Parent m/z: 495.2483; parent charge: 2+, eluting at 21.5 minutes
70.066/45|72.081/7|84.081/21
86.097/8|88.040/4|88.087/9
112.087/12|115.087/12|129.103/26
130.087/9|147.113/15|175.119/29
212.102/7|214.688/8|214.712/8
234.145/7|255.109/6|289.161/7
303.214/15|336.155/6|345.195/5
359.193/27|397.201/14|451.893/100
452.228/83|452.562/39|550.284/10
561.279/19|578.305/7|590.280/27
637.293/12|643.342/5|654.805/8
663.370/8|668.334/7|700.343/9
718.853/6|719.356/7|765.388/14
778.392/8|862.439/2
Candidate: NPDLSQTSK (firm, 99%)
Modifications: none | Chemical formula: C40H68N12O17 | Measured neutral mass: 988.482 Da | Residues the ladder does not order: N1-P2, S5-T7
Identified fragments: 147.113 (y1 +K), 234.145 (y2 +S), 550.284 (y5 +SQT), 663.370 (y6 +L), 778.392 (y7 +D), 212.102 (b2 +NP), 129.103 (y1-H2O), 130.087 (y1-NH3), 637.293 (b6-H2O), 70.066 (imm P), 84.081 (imm K-NH3), 86.097 (imm L/I), 88.040 (imm D)

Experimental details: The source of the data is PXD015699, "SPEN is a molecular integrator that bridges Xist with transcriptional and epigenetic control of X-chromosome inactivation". In terms of species, the sample is from Mus musculus. The sample was digested using trypsin. The mass spectrometer used was Q Exactive HF-X, with HCD as the fragmentation method.